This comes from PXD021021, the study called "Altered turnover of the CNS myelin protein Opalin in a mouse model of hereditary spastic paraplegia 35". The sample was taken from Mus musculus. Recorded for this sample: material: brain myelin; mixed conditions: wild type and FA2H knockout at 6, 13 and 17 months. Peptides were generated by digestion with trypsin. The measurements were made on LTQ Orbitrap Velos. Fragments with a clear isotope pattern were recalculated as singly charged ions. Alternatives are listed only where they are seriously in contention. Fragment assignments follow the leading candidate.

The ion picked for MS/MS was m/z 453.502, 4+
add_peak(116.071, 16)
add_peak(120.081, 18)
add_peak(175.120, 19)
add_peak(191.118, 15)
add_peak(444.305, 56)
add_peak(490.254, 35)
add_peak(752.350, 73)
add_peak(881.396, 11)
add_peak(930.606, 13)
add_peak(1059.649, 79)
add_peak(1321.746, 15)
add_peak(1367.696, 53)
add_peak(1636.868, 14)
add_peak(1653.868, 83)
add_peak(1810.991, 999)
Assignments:
- 175.120: y1 +R
- 444.305: y3 +LR
- 930.606: y5 +K[TMT6plex]E
- 1059.649: y6 +E
- 1321.746: y8 +FD
- 490.254: b2 +[TMT6plex]-ME
- 752.350: b4 +FD
- 881.396: b5 +E
- 1367.696: b7 +K[TMT6plex]E
- 1636.868: b9 +LR
- 1810.991: prec
- 120.081: immonium F
Matches:
#1 [TMT6plex]-MEFDEK[TMT6plex]ELRR (prob. 0.99)
Mods: a TMT 6/10/11-plex tag on the N-terminus and a TMT 6/10/11-plex tag on K6
Theoretical neutral mass: 1809.9813 Da
Intensity explained: 92%
Bond coverage: 5 of 9
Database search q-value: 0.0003
From protein: Dynamin-1 (Dnm1, P39053)
Residues: 377-386
Species: Mus musculus
Neutral mass: 1809.979 Da